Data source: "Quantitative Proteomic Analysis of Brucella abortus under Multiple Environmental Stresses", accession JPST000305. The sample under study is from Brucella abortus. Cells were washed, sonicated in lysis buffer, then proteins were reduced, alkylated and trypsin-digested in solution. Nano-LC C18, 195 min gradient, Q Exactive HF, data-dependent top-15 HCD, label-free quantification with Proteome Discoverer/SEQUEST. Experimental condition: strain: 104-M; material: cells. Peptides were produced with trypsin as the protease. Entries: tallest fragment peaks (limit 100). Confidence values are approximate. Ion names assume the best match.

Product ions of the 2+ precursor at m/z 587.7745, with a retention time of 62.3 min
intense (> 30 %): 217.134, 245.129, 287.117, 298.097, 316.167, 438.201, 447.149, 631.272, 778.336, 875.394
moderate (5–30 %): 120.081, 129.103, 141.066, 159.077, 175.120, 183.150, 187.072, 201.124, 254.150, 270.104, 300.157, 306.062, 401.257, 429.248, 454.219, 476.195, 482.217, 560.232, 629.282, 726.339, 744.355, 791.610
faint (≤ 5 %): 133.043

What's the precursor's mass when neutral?
By the relation M = (m/z − 1.00728) × 2, M is 1173.534 Da.

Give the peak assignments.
{"y2 +HM": 287.12, "y3 +C[Carbamidomethyl]": 447.15, "y4 +I": 560.23, "y5 +A": 631.27, "y6 +F": 778.34, "y7 +P": 875.39, "y7^2": 438.20, "b2 +AD": 187.07, "b3 +L": 300.16, "a2": 159.08, "int. PF-CO": 217.13, "int. PF": 245.13, "int. C[Carbamidomethyl]H-CO": 270.10, "int. C[Carbamidomethyl]H": 298.10, "int. PFA": 316.17, "int. LPFA": 429.25, "int. AIC[Carbamidomethyl]H": 482.22, "int. PFAIC[Carbamidomethyl]H": 726.34, "Imm-F": 120.08, "Imm-C(cam)": 133.04}

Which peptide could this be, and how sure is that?
1) ADLPFAIC[Carbamidomethyl]HM	0.99

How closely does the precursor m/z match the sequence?
By calculation the m/z is 587.7728, which means an error of +2.9 ppm.